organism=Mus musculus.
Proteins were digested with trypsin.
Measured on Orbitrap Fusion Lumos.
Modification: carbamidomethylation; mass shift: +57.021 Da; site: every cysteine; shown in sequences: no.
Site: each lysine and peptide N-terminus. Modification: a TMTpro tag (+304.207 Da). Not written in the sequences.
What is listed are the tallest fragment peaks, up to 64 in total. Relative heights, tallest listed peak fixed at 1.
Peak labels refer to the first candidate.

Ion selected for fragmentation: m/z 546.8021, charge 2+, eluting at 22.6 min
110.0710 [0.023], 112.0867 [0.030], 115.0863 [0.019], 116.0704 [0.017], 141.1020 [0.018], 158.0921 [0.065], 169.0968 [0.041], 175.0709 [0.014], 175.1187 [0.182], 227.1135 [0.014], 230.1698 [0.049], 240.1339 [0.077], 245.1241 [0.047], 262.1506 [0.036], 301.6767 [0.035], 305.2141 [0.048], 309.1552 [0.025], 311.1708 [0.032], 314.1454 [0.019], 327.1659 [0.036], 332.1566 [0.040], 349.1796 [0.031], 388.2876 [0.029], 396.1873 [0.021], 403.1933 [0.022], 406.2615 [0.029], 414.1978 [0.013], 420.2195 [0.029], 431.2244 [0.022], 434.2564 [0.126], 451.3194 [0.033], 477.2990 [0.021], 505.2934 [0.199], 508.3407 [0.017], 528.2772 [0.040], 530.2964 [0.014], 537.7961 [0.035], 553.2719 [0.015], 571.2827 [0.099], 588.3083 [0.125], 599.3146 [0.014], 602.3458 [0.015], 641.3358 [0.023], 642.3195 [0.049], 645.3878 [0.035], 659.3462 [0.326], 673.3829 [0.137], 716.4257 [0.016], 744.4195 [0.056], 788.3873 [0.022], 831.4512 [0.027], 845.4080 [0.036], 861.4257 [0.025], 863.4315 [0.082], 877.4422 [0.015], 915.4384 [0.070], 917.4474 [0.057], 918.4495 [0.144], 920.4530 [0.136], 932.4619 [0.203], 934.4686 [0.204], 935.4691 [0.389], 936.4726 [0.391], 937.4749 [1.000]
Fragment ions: y1 +R at 175.1187; y2 +S at 262.1506; y3 +S at 349.1796; y4 +A at 420.2195; y6 +PA at 588.3083; y7 +A at 659.3462; b1 +E at 434.2564; b2 +A at 505.2934; b3 +P at 602.3458; b4 +A at 673.3829; b5 +A at 744.4195; b6 +S at 831.4512; y1-NH3 at 158.0921; y2-NH3 at 245.1241; y3-NH3 at 332.1566; y4-NH3 at 403.1933; y6-NH3 at 571.2827; y7-H2O at 641.3358; y7-NH3 at 642.3195; a1 at 406.2615; a2 at 477.2990; a4 at 645.3878; a5 at 716.4257; prec-H2O²⁺ at 537.7961; int(APA) at 240.1339; int(APAA) at 311.1708; int(PAAS) at 327.1659; int(PAASS) at 414.1978; immonium R-NH3 at 112.0867; cleaved tag at 305.2141
Possible peptides:
1) EAPAASSR (99%)
Modified residues: only the fixed ones; Monoisotopic mass: 1091.5896 Da; Explained intensity: 38%; Backbone bonds with an ion: 7 of 7; From protein: UPF0488 protein C8orf33 homolog (Q3U6N9); Location: 10-17; Residues whose order the peaks leave open: none